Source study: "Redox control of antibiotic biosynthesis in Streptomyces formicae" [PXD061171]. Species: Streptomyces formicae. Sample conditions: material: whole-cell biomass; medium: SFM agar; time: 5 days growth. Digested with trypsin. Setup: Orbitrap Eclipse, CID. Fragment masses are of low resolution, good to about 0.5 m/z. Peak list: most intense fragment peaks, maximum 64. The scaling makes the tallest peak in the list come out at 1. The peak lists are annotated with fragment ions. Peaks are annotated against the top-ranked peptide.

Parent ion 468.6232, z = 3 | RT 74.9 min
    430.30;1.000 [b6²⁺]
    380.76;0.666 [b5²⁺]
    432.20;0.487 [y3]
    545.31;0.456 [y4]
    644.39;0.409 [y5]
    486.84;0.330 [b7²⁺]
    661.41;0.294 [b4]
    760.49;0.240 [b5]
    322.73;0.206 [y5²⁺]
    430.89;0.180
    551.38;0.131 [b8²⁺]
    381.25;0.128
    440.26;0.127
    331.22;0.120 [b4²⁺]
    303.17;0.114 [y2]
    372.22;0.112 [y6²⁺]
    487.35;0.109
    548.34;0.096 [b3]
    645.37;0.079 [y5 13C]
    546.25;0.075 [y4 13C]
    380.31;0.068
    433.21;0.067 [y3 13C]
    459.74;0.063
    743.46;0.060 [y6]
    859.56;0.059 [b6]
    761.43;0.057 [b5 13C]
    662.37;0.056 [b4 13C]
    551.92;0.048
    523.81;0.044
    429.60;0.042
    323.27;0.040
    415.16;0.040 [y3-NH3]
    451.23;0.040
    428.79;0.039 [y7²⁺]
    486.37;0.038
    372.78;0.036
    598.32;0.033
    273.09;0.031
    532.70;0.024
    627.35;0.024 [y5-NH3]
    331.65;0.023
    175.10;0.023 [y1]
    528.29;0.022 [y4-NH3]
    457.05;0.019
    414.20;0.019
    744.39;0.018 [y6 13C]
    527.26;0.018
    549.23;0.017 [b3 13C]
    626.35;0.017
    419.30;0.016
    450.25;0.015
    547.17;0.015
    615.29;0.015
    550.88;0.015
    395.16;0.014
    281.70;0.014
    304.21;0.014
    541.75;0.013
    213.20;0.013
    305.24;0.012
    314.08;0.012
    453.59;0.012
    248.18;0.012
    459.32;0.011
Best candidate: [TMTpro]-ATALVVLEQR (99%)
Mods: a TMTpro tag on the N-terminus
Error: +0.7 ppm
Explained intensity: 80%
Source protein: Putative integral membrane ATPase (KY5_3620, A0A291QAQ9)
Organism: Streptomyces formicae
Observed mass: 1402.848 Da
Residues the ladder does not order: A1-A3